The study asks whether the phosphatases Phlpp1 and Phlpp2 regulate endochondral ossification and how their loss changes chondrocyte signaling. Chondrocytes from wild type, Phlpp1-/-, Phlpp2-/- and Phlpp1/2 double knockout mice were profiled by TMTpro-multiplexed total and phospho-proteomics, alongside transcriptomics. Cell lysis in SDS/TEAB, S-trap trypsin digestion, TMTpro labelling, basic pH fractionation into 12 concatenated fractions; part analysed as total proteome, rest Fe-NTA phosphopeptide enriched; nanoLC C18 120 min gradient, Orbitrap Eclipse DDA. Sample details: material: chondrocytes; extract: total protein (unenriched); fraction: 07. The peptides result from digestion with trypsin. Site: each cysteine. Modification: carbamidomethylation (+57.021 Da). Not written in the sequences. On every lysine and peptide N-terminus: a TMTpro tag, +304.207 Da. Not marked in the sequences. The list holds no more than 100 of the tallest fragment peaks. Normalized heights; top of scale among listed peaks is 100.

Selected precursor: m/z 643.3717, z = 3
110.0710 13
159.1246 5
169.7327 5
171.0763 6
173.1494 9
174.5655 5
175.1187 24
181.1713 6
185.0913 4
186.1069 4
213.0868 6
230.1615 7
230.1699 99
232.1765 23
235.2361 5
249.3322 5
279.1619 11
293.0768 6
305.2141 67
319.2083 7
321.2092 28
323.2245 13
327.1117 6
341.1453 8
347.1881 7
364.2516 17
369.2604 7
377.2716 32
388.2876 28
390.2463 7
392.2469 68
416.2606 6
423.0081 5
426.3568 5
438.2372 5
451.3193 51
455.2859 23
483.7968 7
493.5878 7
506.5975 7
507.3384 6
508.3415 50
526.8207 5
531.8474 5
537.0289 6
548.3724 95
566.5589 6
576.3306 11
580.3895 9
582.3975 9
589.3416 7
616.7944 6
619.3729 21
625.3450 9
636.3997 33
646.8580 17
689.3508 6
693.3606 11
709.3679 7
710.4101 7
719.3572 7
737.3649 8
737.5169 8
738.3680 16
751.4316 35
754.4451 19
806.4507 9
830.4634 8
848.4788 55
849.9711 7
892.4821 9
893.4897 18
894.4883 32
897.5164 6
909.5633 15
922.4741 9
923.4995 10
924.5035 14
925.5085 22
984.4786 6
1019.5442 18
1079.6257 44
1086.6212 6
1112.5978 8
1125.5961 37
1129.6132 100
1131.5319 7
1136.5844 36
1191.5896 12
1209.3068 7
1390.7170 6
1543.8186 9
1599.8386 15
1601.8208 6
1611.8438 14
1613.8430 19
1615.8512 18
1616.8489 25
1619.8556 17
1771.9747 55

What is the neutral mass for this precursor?
Result 1927.093 Da; calc: (m/z − 1.00728) × 3.

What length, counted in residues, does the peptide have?
Residues: 10.

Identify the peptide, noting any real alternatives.
1) KGDGNPN[Deamidated]QGK | 0.99

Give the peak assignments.
451.3193 = y1, 508.3415 = y2, 636.3997 = y3, 751.4316 = y4, 848.4788 = y5, 1019.5442 = y7, 1191.5896 = y9, 737.5169 = b1, 369.2604 = b1++, 909.5633 = b3, 455.2859 = b3++, 483.7968 = b4++, 589.3416 = b6++, 646.8580 = b7++, 619.3729 = y3-NH3, 341.1453 = internal-PN[Deamidated]Q, 305.2141 = tag ion